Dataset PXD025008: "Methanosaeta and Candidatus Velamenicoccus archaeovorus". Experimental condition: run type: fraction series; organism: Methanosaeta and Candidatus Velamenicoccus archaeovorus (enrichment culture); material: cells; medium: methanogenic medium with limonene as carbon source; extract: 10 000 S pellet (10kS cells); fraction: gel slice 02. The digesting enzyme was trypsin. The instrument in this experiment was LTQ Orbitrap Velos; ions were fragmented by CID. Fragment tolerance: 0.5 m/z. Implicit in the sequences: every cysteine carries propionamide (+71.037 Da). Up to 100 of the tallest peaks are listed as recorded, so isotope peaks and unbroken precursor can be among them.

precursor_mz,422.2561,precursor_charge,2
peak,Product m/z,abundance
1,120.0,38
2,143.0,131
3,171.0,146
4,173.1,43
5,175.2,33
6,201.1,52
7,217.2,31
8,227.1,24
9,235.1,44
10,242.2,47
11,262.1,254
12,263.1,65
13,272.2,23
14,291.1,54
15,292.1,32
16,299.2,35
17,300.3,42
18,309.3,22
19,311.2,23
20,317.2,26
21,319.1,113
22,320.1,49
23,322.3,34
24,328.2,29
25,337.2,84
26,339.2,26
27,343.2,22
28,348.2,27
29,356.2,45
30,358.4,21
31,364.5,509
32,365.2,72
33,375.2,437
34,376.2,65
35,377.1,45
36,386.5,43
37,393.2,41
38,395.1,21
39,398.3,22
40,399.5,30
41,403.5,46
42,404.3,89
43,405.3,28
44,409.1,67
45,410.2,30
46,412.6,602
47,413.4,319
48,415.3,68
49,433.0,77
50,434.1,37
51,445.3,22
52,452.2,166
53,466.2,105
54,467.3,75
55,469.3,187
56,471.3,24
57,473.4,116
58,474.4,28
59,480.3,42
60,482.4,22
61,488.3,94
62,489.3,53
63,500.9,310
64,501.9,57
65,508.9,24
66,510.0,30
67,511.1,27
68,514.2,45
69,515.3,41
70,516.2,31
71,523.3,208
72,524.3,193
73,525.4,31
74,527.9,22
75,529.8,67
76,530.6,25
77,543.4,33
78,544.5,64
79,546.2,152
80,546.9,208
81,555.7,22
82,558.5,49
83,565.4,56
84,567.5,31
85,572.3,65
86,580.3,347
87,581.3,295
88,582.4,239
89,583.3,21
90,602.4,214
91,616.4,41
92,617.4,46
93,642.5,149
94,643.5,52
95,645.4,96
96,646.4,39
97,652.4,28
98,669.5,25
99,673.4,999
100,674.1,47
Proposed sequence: AVANIISR - 99%
Molecular formula: C36H66N12O11 | Monoisotopic mass: 842.4974 Da | Precursor mass error: +0.3 ppm | Matched intensity: 32% | Cleavages seen: 6 of 7 | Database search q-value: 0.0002 | Order not shown by the fragments: A1-V2
Peak identities: 143.0 a2 | 171.0 b2 | 175.2 y1 | 242.2 b3 | 262.1 y2 | 337.2 y6^2 | 339.2 b4-NH3 | 356.2 b4 | 375.2 y3 | 376.2 y3 isotope | 452.2 b5-NH3 | 469.3 b5 | 471.3 y4-NH3 | 488.3 y4 | 565.4 b6-NH3 | 602.4 y5 | 652.4 b7-NH3 | 669.5 b7 | 673.4 y6